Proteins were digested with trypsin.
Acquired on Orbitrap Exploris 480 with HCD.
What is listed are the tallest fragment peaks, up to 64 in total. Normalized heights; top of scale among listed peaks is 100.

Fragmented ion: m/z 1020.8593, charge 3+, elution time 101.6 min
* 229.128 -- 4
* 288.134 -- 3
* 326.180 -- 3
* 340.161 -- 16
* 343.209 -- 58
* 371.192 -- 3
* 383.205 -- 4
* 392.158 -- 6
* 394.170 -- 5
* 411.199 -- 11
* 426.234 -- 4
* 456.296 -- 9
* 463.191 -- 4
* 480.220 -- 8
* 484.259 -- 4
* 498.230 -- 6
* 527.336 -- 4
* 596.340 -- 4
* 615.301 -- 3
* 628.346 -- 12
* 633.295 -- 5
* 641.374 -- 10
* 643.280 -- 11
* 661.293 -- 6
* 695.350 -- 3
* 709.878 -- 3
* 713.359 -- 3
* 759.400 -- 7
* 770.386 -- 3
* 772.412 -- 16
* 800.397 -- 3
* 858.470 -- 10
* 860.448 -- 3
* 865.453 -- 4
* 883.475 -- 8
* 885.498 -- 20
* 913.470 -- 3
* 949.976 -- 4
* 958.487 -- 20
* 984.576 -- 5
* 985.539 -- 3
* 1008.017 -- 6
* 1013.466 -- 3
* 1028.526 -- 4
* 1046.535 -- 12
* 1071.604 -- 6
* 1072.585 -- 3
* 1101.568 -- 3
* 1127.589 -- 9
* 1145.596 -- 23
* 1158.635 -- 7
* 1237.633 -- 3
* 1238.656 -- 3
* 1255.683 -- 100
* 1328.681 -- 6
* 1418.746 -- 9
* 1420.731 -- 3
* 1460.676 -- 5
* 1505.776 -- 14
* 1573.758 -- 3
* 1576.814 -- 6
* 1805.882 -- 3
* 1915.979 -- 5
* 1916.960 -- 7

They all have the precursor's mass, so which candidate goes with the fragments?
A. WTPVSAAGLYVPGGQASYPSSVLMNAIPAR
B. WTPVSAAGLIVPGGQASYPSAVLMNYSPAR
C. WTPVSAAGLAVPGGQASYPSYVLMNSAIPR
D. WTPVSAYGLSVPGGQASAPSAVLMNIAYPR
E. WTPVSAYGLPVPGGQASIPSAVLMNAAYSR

A = WTPVSAAGLYVPGGQASYPSSVLMNAIPAR.

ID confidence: very strong
Fragment assignments: {"229.128": "y2-NH3", "288.134": "b2", "326.180": "y3-NH3", "340.161": "internal PGGQ", "343.209": "y3", "371.192": "internal PSSV", "411.199": "internal PGGQA", "426.234": "internal PVSAA", "456.296": "y4", "484.259": "b4", "498.230": "internal PGGQAS", "527.336": "y5", "628.346": "y12^2+", "641.374": "y6", "695.350": "b7-H2O", "709.878": "y13^2+", "713.359": "b7", "770.386": "b8", "772.412": "y7", "865.453": "b9-H2O", "883.475": "b9", "885.498": "y8", "949.976": "y19-NH3^2+", "958.487": "y19^2+", "984.576": "y9", "1008.017": "y20^2+", "1028.526": "b10-H2O", "1046.535": "b10", "1071.604": "y10", "1127.589": "b11-H2O", "1145.596": "b11", "1158.635": "y11", "1238.656": "y12-NH3", "1255.683": "y12", "1418.746": "y13", "1505.776": "y14", "1576.814": "y15", "1805.882": "b18", "1915.979": "y19"}